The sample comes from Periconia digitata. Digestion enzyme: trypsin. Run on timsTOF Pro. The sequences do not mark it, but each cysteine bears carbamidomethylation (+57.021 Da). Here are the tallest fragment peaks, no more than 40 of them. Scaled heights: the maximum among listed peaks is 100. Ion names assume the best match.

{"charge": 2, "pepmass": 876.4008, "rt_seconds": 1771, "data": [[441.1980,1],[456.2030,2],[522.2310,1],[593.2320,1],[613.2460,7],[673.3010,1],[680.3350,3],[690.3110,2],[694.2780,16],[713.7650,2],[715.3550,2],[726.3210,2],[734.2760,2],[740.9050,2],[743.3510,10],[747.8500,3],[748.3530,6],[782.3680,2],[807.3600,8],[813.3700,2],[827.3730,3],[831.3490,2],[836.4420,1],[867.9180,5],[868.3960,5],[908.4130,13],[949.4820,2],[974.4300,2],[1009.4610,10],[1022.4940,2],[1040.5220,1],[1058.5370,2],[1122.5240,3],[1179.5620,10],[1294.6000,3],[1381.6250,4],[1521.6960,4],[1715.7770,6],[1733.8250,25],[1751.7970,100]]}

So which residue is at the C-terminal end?
R, arginine.

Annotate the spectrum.
522.2310 is y4; 694.2780 is y6; 807.3600 is y7; 908.4130 is y8; 1009.4610 is y9; 1122.5240 is y10; 1179.5620 is y11; 1294.6000 is y12; 1381.6250 is y13; 747.8500 is y14^2; 743.3510 is b7; 1058.5370 is b10; 441.1980 is b4-NH3; 613.2460 is b6-NH3; 726.3210 is b7-NH3; 827.3730 is b8-NH3; 1040.5220 is b10-H2O; 715.3550 is a7; 1751.7970 is precursor

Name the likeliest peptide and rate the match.
QEISDGITTLGDTDMR (confidence 99%)